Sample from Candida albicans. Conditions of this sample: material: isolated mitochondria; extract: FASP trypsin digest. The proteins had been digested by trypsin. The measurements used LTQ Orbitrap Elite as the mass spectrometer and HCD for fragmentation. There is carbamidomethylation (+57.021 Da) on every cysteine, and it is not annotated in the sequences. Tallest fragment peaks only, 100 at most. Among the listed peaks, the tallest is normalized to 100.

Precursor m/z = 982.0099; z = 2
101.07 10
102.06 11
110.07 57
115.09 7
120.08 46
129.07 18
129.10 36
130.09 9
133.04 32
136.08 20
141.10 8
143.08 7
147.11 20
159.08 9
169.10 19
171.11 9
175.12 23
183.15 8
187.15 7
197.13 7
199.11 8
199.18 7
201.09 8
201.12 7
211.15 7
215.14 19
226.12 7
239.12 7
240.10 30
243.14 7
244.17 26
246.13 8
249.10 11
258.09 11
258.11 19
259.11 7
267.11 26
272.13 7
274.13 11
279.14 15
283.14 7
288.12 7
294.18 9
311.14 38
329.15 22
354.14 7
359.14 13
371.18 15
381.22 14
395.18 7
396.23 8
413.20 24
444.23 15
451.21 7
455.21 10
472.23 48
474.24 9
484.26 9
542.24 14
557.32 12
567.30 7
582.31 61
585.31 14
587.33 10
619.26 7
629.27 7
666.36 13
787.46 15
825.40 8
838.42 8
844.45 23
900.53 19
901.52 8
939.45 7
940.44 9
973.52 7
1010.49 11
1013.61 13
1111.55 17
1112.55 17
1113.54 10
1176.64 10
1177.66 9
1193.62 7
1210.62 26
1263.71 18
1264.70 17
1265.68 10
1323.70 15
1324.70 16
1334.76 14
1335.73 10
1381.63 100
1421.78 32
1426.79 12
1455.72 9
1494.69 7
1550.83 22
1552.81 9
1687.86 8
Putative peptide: FQHESASYILSLLNANR (confidence 99%)
Mods: none
Formula: C87H135N25O27
Monoisotopic mass: 1961.9959 Da
Share of listed intensity explained: 28%
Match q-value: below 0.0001
From protein: DUF155 domain-containing protein (CAALFM_C302290WA, A0A1D8PJF1)
Observed mass: 1962.005 Da
Ions assigned:
m/z 101.07: Imm-Q
m/z 102.06: Imm-E
m/z 110.07: Imm-H
m/z 120.08: Imm-F
m/z 136.08: Imm-Y
m/z 175.12: y(1)
m/z 259.11: b(2)-NH3
m/z 288.12: internal ESA
m/z 354.14: internal HES
m/z 395.18: b(3)-H2O
m/z 413.20: b(3)
m/z 474.24: y(4)
m/z 542.24: b(4)
m/z 587.33: y(5)
m/z 629.27: b(5)
m/z 787.46: y(7)
m/z 844.45: y(15)^2+
m/z 900.53: y(8)
m/z 973.52: prec-NH3^2+
m/z 1013.61: y(9)
m/z 1263.71: y(11)
m/z 1334.76: y(12)
m/z 1421.78: y(13)
m/z 1550.83: y(14)
m/z 1687.86: y(15)